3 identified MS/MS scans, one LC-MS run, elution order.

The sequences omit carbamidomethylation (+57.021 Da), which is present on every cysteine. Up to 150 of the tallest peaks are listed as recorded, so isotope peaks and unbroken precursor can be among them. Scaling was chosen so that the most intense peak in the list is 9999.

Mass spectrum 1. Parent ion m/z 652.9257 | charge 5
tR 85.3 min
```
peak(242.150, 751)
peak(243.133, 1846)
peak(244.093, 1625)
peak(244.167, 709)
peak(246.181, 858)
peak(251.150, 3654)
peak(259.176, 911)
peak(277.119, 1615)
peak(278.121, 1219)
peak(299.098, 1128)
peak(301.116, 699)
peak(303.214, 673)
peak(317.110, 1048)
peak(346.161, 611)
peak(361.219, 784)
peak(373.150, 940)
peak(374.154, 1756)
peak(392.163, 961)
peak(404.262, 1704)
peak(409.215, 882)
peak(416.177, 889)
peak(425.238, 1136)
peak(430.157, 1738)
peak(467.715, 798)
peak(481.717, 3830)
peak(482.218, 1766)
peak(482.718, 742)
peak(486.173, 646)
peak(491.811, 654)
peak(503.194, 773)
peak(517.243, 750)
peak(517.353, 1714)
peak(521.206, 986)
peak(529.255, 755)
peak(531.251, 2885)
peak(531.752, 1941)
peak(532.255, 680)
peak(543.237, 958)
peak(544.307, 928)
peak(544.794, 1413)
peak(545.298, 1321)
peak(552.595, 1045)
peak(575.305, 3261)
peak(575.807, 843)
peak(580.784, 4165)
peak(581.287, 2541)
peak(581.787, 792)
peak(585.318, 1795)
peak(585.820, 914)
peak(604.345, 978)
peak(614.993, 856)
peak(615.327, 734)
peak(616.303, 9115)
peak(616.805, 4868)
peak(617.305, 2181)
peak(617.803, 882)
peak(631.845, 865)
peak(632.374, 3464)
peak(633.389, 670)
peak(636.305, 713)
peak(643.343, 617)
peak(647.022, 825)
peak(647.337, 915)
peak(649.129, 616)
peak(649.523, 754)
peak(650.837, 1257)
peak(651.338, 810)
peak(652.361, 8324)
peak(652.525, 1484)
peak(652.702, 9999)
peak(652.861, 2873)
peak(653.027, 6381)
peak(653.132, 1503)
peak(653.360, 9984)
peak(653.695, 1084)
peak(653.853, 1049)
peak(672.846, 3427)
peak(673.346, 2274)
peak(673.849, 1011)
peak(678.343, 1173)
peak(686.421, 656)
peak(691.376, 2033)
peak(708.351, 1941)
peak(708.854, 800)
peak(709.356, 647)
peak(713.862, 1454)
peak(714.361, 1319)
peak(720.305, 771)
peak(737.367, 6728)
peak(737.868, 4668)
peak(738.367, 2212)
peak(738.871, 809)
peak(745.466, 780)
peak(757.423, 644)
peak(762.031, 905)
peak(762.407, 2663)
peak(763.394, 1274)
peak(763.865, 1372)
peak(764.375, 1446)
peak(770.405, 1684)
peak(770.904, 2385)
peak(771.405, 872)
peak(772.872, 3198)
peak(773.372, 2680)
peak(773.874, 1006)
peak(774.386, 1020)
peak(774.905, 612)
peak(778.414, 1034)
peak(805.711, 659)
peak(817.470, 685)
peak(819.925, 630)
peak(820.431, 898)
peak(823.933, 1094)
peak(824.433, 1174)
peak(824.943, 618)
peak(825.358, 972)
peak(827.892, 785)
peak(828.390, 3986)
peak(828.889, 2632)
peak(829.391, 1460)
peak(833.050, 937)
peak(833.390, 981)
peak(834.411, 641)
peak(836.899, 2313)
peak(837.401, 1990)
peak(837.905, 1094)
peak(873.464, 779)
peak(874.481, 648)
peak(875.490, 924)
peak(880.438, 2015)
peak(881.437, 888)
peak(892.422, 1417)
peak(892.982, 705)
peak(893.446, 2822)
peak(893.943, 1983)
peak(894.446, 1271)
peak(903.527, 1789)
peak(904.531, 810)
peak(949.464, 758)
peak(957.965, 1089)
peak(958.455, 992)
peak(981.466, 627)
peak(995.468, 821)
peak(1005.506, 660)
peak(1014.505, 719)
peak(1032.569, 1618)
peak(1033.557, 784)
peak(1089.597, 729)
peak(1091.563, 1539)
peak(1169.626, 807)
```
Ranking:
1. HLAANTGCHVVALELQEDMHESAIDLTKR as its M+2 isotope - 0.99
Calculated monoisotopic mass: 3257.5921 Da; Taxon: Nematostella vectensis
Peak assignments: 242.150 LQ internal; 243.133 LE internal; 251.150 b2; 259.176 y4(2+); 303.214 y2; 404.262 y3; 481.717 b9(2+); 482.218 b9(2+) 13C; 482.718 b9(2+) 13C2; 531.251 b10(2+); 531.752 b10(2+) 13C; 532.255 b10(2+) 13C2; 580.784 b11(2+); 581.287 b11(2+) 13C; 581.787 b11(2+) 13C2; 585.318 y10(2+); 585.820 y10(2+) 13C; 616.303 b12(2+); 616.805 b12(2+) 13C; 617.305 b12(2+) 13C2; 617.803 b12(2+) 13C3; 632.374 y5; 650.837 y11(2+); 651.338 y11(2+) 13C; 652.525 prec(5+); 672.846 b13(2+); 673.346 b13(2+) 13C; 673.849 b13(2+) 13C2; 708.351 y12(2+); 708.854 y12(2+) 13C; 709.356 y12(2+) 13C2; 737.367 b14(2+); 737.868 b14(2+) 13C; 738.367 b14(2+) 13C2; 738.871 b14(2+) 13C3; 763.865 y13-H2O(2+); 772.872 y13(2+); 773.372 y13(2+) 13C; 773.874 y13(2+) 13C2; 827.892 y14-H2O(2+); 828.390 y14-NH3(2+); 828.889 y14-NH3(2+) 13C; 829.391 y14-NH3(2+) 13C2; 836.899 y14(2+); 837.401 y14(2+) 13C; 837.905 y14(2+) 13C2; 893.446 y15(2+); 893.943 y15(2+) 13C; 894.446 y15(2+) 13C2; 903.527 y8; 904.531 y8 13C; 957.965 y16(2+); 1005.506 y17-H2O(2+); 1014.505 y17(2+); 1032.569 y9; 1169.626 y10

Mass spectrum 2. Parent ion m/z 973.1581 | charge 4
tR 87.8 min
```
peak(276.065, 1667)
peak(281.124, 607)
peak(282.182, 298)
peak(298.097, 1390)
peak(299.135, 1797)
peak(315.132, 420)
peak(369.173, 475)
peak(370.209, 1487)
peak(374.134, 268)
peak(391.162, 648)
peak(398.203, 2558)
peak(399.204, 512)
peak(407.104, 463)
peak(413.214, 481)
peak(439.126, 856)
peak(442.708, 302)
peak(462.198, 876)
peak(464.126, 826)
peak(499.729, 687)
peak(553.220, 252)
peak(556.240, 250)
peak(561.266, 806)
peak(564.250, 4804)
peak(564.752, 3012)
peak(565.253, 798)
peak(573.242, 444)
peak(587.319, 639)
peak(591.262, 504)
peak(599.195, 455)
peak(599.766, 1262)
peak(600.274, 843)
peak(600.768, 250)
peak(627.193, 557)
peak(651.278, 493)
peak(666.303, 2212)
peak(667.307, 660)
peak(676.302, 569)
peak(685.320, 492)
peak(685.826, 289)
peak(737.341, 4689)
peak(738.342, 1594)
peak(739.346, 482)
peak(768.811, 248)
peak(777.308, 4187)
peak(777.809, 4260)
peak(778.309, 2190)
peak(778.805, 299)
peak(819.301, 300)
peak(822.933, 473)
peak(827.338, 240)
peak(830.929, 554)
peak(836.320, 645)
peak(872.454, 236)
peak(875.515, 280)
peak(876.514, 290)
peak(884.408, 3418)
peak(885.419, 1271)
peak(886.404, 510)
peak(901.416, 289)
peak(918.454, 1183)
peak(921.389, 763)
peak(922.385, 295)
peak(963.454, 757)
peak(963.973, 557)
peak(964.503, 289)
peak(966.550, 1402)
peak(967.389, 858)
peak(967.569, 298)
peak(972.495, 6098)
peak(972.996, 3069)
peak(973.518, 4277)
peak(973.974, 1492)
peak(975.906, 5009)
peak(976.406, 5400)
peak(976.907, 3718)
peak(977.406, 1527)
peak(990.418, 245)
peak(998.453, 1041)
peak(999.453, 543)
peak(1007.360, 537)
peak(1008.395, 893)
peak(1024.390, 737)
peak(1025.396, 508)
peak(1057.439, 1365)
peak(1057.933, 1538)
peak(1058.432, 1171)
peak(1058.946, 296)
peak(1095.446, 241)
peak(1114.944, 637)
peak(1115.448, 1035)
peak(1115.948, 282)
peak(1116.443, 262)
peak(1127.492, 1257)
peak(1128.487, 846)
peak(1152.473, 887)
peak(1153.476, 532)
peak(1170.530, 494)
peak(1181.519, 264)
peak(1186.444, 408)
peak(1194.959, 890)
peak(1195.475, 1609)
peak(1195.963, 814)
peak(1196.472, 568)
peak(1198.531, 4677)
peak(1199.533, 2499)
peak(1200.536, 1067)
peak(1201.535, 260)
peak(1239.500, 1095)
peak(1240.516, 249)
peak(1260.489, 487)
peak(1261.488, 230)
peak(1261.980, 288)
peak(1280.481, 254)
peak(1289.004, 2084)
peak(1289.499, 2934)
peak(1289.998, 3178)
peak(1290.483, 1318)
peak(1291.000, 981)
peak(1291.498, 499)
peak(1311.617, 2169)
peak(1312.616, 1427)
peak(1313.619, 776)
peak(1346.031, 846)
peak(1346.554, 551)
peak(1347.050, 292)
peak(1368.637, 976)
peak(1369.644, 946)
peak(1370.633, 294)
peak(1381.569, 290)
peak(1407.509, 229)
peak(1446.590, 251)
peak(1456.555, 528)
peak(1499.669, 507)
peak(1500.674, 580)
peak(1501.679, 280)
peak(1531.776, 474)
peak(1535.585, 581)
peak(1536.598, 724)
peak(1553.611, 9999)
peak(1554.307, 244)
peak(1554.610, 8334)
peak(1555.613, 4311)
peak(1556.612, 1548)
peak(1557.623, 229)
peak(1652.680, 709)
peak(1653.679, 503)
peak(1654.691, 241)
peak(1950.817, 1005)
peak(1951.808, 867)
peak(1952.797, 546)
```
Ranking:
1. HCPTGLAFNEAIGMCDYPSNVPGCSGSSGSGFCHEK as its M+2 isotope - 0.99
Calculated monoisotopic mass: 3886.5902 Da; Taxon: Nematostella vectensis
Peak assignments: 276.065 CD internal; 281.124 PSN-H2O internal; 298.097 b2; 299.135 PSN internal; 315.132 NEA internal; 369.173 b7(2+); 391.162 FNE internal; 398.203 PSNV internal; 399.204 PSNV internal 13C; 407.104 MCD internal; 413.214 y3; 439.126 CDY internal; 442.708 b8(2+); 462.198 AFNE internal; 464.126 GMCD internal; 499.729 b9(2+); 553.220 b5; 564.250 b10(2+); 564.752 b10(2+) 13C; 565.253 b10(2+) 13C2; 573.242 y4; 587.319 PTGLAF internal; 591.262 b11-NH3(2+); 599.766 b11(2+); 666.303 b6; 667.307 b6 13C; 676.302 b13-NH3(2+); 737.341 b7; 738.342 b7 13C; 739.346 b7 13C2; 777.308 y15(2+); 777.809 y15(2+) 13C; 778.309 y15(2+) 13C2; 778.805 y15(2+) 13C3; 884.408 b8; 885.419 b8 13C; 921.389 y8; 922.385 y8 13C; 967.389 y19-NH3(2+); 975.906 y19(2+); 976.406 y19(2+) 13C; 976.907 y19(2+) 13C2; 977.406 y19(2+) 13C3; 990.418 y9-H2O; 998.453 b9; 999.453 b9 13C; 1057.439 y20(2+); 1057.933 y20(2+) 13C; 1058.432 y20(2+) 13C2; 1095.446 y10; 1114.944 y21(2+); 1115.448 y21(2+) 13C; 1115.948 y21(2+) 13C2; 1116.443 y21(2+) 13C3; 1127.492 b10; 1128.487 b10 13C; 1152.473 y11; 1153.476 y11 13C; 1170.530 a11; 1186.444 y22-NH3(2+); 1194.959 y22(2+); 1198.531 b11; 1199.533 b11 13C; 1200.536 b11 13C2; 1201.535 b11 13C3; 1239.500 y12; 1260.489 y23(2+); 1280.481 y24-NH3(2+); 1289.004 y24(2+); 1289.499 y24(2+) 13C; 1289.998 y24(2+) 13C2; 1311.617 b12; 1312.616 b12 13C; 1313.619 b12 13C2; 1368.637 b13; 1369.644 b13 13C; 1456.555 y14; 1499.669 b14; 1500.674 b14 13C; 1501.679 b14 13C2; 1535.585 y15-H2O; 1536.598 y15-NH3; 1553.611 y15; 1554.610 y15 13C; 1555.613 y15 13C2; 1556.612 y15 13C3; 1652.680 y16; 1653.679 y16 13C; 1654.691 y16 13C2; 1950.817 y19; 1951.808 y19 13C; 1952.797 y19 13C2

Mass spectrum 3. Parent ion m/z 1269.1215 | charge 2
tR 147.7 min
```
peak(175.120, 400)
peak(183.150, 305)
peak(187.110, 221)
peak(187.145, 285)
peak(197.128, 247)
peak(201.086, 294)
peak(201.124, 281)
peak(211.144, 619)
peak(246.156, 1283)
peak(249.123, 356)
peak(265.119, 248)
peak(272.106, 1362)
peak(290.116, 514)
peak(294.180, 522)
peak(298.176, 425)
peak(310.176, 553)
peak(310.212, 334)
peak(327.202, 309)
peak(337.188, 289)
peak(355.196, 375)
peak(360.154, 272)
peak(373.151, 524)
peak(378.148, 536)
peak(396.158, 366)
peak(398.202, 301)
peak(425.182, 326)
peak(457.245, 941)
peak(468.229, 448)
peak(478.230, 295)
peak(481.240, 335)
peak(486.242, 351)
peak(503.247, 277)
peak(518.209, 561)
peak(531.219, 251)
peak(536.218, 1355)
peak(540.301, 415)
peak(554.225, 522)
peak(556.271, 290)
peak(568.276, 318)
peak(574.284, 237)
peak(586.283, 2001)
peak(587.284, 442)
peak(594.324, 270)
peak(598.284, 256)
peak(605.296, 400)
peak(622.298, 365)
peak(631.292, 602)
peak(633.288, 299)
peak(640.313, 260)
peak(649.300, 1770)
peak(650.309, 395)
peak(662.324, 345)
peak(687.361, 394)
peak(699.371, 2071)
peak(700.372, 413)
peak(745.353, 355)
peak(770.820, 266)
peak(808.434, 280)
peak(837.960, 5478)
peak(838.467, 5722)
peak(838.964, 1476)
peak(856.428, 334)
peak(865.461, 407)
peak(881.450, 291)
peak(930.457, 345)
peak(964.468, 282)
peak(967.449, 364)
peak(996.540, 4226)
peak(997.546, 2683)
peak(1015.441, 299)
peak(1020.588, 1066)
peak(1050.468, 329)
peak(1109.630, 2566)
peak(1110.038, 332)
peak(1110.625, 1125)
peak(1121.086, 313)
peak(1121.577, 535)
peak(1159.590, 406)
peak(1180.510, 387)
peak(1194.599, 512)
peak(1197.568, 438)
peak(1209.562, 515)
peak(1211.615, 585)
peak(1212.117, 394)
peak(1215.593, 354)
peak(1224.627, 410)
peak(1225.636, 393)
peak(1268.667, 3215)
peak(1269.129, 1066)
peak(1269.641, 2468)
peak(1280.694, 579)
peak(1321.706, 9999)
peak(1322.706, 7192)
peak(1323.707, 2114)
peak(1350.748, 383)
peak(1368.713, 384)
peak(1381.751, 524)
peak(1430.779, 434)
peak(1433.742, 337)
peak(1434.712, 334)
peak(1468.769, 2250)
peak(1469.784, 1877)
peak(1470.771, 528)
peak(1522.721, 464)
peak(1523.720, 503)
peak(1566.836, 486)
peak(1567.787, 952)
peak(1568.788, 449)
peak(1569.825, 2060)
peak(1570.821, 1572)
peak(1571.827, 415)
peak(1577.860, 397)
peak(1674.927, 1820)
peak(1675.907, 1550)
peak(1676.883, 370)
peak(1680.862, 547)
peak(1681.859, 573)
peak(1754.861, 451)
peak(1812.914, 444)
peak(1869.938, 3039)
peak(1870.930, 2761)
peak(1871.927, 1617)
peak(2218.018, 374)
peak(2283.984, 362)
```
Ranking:
1. GTMYTIGDQTFPDLPSIIEFYK as its M+1 isotope - 0.99
Calculated monoisotopic mass: 2535.2243 Da; Taxon: Nematostella vectensis
Peak assignments: 183.150 LP-CO internal; 201.124 SI internal; 211.144 LP internal; 249.123 TF internal; 265.119 YT internal; 272.106 b3-H2O; 290.116 b3; 298.176 LPS internal; 310.176 y2; 360.154 FPD internal; 378.148 TMY-H2O internal; 396.158 TMY internal; 457.245 y3; 536.218 b5-H2O; 540.301 PSIIE internal; 554.225 b5; 568.276 y4-H2O; 586.283 y4; 587.284 y4 13C; 649.300 b6-H2O; 650.309 b6-H2O 13C; 699.371 y5; 700.372 y5 13C; 996.540 y8; 997.546 y8 13C; 1050.468 b10-H2O; 1109.630 y9; 1110.625 y9 13C; 1224.627 y10; 1225.636 y10 13C; 1321.706 y11; 1322.706 y11 13C; 1323.707 y11 13C2; 1468.769 y12; 1469.784 y12 13C; 1569.825 y13; 1570.821 y13 13C; 1571.827 y13 13C2; 1680.862 y14-NH3; 1681.859 y14-NH3 13C; 1812.914 y15; 1869.938 y16; 1870.930 y16 13C; 1871.927 y16 13C2

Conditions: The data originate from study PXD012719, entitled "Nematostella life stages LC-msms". Sampled organism(s): Nematostella vectensis. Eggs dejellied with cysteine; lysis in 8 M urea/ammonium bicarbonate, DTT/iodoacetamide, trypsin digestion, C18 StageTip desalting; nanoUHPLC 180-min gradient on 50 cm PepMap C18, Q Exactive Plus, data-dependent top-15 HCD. Protease: trypsin. Fragmentation was carried out by HCD.